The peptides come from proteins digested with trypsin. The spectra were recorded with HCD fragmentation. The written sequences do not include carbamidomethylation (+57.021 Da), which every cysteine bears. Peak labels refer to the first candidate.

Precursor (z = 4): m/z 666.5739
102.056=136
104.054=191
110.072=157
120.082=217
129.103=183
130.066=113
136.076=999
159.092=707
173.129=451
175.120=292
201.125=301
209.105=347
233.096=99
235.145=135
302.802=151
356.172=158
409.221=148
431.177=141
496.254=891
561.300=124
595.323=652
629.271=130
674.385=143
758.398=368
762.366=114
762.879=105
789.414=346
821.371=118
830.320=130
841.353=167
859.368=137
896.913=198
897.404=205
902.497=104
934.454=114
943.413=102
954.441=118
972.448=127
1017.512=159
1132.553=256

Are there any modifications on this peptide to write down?
Nope.

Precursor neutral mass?
2662.266 Da, from (m/z − 1.00728) × 4.

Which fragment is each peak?
175.120: y1 | 409.221: y3 | 496.254: y4 | 595.323: y5 | 209.105: b2 | 356.172: b3 | 629.271: b6 | 859.368: b8 | 972.448: b9 | 896.913: b16²⁺ | 841.353: b8-H2O | 954.441: b9-H2O | 102.056: immonium E | 110.072: immonium H | 120.082: immonium F | 136.076: immonium Y

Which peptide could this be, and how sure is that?
AHFGTDETILDGKEYDIYVSYAR
ID confidence: 99%